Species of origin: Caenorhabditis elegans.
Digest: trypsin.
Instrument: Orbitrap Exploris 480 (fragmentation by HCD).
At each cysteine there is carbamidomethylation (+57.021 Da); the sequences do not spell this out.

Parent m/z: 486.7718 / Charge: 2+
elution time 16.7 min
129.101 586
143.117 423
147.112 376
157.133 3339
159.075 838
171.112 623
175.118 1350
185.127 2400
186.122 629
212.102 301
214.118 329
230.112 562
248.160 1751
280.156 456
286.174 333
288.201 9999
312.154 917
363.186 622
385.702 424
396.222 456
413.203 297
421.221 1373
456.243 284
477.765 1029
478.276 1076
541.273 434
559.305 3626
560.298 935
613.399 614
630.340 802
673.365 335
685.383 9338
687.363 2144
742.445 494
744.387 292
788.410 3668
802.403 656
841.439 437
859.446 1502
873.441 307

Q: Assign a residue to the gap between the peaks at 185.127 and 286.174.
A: Spacing 101.047 -> threonine (T), residue mass 101.048.

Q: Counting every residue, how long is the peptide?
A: 10 residues.

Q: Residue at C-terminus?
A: Lysine, symbol K.

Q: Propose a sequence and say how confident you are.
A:
  LATGAPVDTK, probability 0.99

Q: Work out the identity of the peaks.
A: 147.112 y1, 248.160 y2, 363.186 y3, 559.305 y5, 280.156 y5 2+, 630.340 y6, 687.363 y7, 788.410 y8, 859.446 y9, 185.127 b2, 286.174 b3, 129.101 y1-H2O, 385.702 y8-H2O 2+, 841.439 y9-H2O, 421.221 y9-H2O 2+, 396.222 b5-H2O, 157.133 a2, 477.765 precursor-H2O 2+, 159.075 TG internal, 212.102 ATG-H2O internal, 230.112 ATG internal, 312.154 PVD internal, 413.203 PVDT internal

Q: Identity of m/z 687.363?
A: At m/z 687.363 the ion is y7, which denotes the last 7 residues (GAPVDTK), charge 1+.